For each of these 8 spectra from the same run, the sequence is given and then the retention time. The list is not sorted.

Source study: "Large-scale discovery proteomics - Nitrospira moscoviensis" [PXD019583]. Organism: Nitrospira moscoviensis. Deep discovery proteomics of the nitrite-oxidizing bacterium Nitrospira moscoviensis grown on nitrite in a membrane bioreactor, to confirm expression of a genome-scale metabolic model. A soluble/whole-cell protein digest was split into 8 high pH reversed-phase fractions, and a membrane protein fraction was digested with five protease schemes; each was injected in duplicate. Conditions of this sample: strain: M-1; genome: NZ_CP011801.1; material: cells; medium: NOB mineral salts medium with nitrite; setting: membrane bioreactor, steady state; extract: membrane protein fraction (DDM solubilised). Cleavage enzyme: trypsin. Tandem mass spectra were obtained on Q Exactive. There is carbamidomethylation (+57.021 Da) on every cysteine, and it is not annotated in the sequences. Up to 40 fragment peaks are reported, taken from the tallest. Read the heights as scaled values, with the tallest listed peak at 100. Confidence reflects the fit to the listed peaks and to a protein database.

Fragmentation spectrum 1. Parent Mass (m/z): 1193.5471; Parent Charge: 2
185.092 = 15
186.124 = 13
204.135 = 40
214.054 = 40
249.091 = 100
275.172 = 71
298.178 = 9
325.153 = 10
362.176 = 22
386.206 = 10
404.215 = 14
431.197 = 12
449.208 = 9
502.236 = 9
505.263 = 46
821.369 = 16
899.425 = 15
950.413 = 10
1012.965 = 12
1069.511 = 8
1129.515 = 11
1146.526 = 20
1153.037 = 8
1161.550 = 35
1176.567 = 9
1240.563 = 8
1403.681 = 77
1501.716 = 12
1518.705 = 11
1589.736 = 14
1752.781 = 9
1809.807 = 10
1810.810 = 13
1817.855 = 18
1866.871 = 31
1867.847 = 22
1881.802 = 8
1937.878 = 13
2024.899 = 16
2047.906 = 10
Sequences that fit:
* TM(+15.99)ISAGGYADTRPVESNDTEAGK (99%)
Ion assignments: {"b(2)-64": 185.092, "y(2)-18": 186.124, "y(2)": 204.135, "b(2)": 249.091, "y(3)": 275.172, "b(3)-64": 298.178, "b(3)": 362.176, "y(4)-18": 386.206, "y(4)": 404.215, "b(4)-18": 431.197, "b(4)": 449.208, "b(5)-18": 502.236, "y(5)": 505.263, "y(8)": 821.369, "y(9)": 950.413, "y(20)^2": 1012.965, "y(21)^2": 1069.511, "y(11)-17": 1129.515, "y(11)": 1146.526, "prec-64^2": 1161.550, "b(12)-64": 1176.567, "b(12)": 1240.563, "y(13)": 1403.681, "y(14)": 1518.705, "y(15)": 1589.736, "y(16)": 1752.781, "y(17)": 1809.807, "y(17) iso1": 1810.810, "y(18)": 1866.871, "b(18)": 1881.802, "y(19)": 1937.878, "y(20)": 2024.899}
tR = 16.7 min

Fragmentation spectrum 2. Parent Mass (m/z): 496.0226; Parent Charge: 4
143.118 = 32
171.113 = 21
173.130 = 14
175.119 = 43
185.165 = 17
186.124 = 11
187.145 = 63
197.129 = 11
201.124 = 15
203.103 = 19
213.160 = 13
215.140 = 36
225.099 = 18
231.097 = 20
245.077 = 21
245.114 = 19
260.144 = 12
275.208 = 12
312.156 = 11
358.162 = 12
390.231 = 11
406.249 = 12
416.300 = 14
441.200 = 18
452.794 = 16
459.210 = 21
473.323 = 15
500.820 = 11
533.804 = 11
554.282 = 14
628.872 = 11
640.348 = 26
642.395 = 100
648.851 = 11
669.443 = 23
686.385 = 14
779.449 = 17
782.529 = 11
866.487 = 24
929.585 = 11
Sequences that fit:
* TLEDLITESLSHPELKR (99%)
Ion assignments: {"internal SL-28": 173.130, "y(1)": 175.119, "a(2)": 187.145, "b(2)-18": 197.129, "internal SL": 201.124, "internal TE-28": 203.103, "b(2)": 215.140, "internal SH": 225.099, "internal TE": 231.097, "internal ED": 245.077, "internal LED": 358.162, "y(6)^2": 390.231, "y(3)": 416.300, "b(4)-18": 441.200, "b(4)": 459.210, "y(9)^2": 533.804, "b(5)-18": 554.282, "y(5)": 642.395, "y(11)^2": 648.851, "y(6)": 779.449, "y(7)": 866.487}
tR = 32.8 min

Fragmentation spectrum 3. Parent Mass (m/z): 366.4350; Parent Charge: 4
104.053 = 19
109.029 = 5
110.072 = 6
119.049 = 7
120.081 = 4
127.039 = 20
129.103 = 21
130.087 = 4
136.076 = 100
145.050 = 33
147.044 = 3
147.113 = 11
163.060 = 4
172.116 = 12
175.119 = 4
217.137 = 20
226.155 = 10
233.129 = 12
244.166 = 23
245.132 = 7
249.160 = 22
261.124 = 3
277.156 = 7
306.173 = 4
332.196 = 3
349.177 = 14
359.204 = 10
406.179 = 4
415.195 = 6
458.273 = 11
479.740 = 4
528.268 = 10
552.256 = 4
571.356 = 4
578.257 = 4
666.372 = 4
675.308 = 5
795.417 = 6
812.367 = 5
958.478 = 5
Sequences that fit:
* MLYPYEERHPK (99%)
Ion assignments: {"imm. M": 104.053, "imm. H": 110.072, "y(1)-18": 129.103, "y(1)-17": 130.087, "imm. Y": 136.076, "y(1)": 147.113, "a(2)": 217.137, "y(2)-18": 226.155, "internal YP-28": 233.129, "y(2)": 244.166, "b(2)": 245.132, "internal LY-28": 249.160, "internal YP": 261.124, "internal LY": 277.156, "internal EER": 415.195, "y(7)^2": 479.740, "y(8)^2": 528.268, "internal EERH": 552.256, "internal YEER": 578.257, "y(5)": 666.372, "internal PYEER": 675.308, "y(6)": 795.417, "internal PYEERH": 812.367, "y(7)": 958.478}
tR = 12.2 min

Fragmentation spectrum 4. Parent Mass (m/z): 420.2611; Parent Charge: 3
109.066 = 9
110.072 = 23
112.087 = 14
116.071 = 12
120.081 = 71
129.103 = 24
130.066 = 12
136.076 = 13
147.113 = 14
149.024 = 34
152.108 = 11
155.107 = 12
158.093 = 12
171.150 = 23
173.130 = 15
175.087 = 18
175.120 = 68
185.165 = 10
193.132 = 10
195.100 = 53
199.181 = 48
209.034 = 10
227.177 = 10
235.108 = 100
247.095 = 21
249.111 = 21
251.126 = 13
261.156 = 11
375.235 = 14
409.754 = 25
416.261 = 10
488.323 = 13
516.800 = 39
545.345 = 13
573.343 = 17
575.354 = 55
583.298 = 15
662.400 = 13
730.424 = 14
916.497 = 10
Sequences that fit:
* LLVDRFVIQR (99%)
Ion assignments: {"imm. R-17": 112.087, "imm. F": 120.081, "y(1)-17": 158.093, "y(1)": 175.120, "a(2)": 199.181, "b(2)": 227.177, "y(6)^2": 409.754, "y(3)": 416.261, "y(8)^2": 516.800, "y(9)^2": 573.343, "y(5)": 662.400, "y(7)-17": 916.497}
tR = 23.9 min

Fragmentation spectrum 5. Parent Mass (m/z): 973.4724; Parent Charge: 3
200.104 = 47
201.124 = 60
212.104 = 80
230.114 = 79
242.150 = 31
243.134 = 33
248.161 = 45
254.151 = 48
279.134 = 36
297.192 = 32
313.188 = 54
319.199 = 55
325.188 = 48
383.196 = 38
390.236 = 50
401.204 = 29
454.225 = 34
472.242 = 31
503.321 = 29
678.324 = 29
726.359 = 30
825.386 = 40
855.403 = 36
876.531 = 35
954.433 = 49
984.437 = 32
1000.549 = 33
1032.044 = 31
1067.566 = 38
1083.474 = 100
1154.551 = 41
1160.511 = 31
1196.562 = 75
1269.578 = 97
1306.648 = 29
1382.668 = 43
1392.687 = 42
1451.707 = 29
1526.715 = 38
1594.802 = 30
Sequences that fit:
* GGPTLYHEEGLDISGPVIEEFNREYP (99%)
Ion assignments: {"internal IS": 201.124, "b(3)": 212.104, "internal IE": 243.134, "internal GPV": 254.151, "y(2)": 279.134, "y(5)": 678.324, "b(7)": 726.359, "y(6)": 825.386, "b(8)": 855.403, "y(7)": 954.433, "b(9)": 984.437, "y(8)": 1083.474, "b(11)": 1154.551, "y(9)": 1196.562, "b(12)": 1269.578, "b(13)": 1382.668, "y(11)": 1392.687, "b(15)": 1526.715}
Apparently also in the isolation window: AASLEAQLAGLQGISGEKETLAM(+15.99)ELAATK, charge 3, m/z 973.18; its peaks: b(3) 230.114, y(2) 248.161, y(3) 319.199, y(4) 390.236, b(5) 472.242, y(5) 503.321, y(15) 1594.802
tR = 36.3 min

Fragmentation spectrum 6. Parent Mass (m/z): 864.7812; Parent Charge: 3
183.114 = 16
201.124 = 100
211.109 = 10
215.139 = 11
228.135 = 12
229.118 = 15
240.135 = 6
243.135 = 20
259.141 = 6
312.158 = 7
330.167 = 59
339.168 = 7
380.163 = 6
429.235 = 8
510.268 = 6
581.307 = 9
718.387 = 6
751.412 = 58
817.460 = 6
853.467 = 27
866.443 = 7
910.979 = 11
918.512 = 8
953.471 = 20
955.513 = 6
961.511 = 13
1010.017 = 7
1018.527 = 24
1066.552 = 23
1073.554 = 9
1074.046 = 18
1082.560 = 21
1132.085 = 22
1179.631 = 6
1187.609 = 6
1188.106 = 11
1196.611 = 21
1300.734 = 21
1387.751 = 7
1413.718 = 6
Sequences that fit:
* TVEVQNTDAEGRLILSDGLAYATR (99%)
Ion assignments: {"b(2)-18": 183.114, "b(2)": 201.124, "internal VE-18": 211.109, "internal VQ": 228.135, "internal VE": 229.118, "y(2)-17": 259.141, "b(3)-18": 312.158, "b(3)": 330.167, "b(4)": 429.235, "y(4)": 510.268, "y(5)": 581.307, "y(7)": 751.412, "y(16)^2": 853.467, "y(8)": 866.443, "y(17)^2": 910.979, "y(9)": 953.471, "y(18)^2": 961.511, "y(19)-17^2": 1010.017, "y(19)^2": 1018.527, "y(10)": 1066.552, "y(20)-18^2": 1073.554, "y(20)-17^2": 1074.046, "y(20)^2": 1082.560, "y(21)^2": 1132.085, "y(11)": 1179.631, "y(22)-18^2": 1187.609, "y(22)-17^2": 1188.106, "y(22)^2": 1196.611}
tR = 33.4 min

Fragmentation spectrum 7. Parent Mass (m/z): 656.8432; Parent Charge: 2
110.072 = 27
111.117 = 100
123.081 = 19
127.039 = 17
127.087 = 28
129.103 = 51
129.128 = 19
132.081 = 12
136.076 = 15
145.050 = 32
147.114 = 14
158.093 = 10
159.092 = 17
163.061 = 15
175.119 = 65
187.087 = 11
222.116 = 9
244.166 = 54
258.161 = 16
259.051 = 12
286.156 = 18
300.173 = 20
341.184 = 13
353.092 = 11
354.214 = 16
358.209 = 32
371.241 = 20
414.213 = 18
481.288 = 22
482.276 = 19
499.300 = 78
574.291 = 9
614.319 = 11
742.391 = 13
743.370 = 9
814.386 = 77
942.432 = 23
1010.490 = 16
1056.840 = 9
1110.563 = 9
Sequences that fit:
* VWQREDQPVR (99%)
Ion assignments: {"y(1)-17": 158.093, "imm. W": 159.092, "y(1)": 175.119, "a(2)": 258.161, "b(2)": 286.156, "y(3)-17": 354.214, "y(3)": 371.241, "b(3)": 414.213, "y(4)-18": 481.288, "y(4)-17": 482.276, "y(4)": 499.300, "y(6)": 743.370, "b(6)": 814.386}
tR = 10.6 min

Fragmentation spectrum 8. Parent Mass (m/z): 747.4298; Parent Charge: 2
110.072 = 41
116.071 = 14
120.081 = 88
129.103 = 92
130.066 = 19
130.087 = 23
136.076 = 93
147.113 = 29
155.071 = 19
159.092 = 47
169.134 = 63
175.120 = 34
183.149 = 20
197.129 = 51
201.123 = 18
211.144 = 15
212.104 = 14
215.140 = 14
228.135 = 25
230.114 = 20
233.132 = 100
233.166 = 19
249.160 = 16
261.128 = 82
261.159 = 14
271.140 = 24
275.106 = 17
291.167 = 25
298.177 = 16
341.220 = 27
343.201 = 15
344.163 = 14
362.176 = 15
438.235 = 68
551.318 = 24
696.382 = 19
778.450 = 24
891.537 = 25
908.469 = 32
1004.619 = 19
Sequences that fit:
* M(+15.99)LTQLLNLIFGSK (90%)
Ion assignments: {"imm. F": 120.081, "y(1)-18": 129.103, "y(1)-17": 130.087, "y(1)": 147.113, "b(2)-64": 197.129, "internal TQ-18": 212.104, "internal LT": 215.140, "internal LN": 228.135, "internal TQ": 230.114, "a(2)": 233.132, "internal IF-28": 233.166, "b(2)": 261.128, "internal IF": 261.159, "y(3)": 291.167, "b(3)-64": 298.177, "internal LLN": 341.220, "internal LTQ": 343.201, "b(3)-18": 344.163, "b(3)": 362.176, "y(4)": 438.235, "y(5)": 551.318, "y(7)": 778.450, "y(8)": 891.537, "y(9)": 1004.619}
tR = 40.1 min